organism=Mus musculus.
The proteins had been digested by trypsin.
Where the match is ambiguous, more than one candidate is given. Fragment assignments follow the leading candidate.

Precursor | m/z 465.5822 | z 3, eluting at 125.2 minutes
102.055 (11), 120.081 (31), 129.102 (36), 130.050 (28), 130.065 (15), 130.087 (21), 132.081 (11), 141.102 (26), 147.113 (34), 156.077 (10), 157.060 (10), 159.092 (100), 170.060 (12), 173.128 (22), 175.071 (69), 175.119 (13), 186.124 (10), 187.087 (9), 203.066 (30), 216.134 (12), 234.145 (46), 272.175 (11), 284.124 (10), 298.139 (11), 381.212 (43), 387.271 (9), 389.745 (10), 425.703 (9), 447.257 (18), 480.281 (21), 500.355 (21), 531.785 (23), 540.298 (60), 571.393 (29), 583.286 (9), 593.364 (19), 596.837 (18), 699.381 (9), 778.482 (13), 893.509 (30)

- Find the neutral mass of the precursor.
  That works out to 1393.725 Da: (m/z − 1.00728) × 3.

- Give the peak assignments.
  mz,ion
147.11,y1
234.15,y2
381.21,y3
480.28,y4
593.36,y5
778.48,y6
389.75,y6(2+)
893.51,y7
447.26,y7(2+)
540.30,y8(2+)
596.84,y9(2+)
203.07,b2
129.10,y1-18
130.09,y1-17
216.13,y2-18
531.79,y8-17(2+)
298.14,b3-18
175.07,a2
120.08,Imm-F
159.09,Imm-W

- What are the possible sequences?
  DSLWDK(cam)LVFSK (confidence 0.90)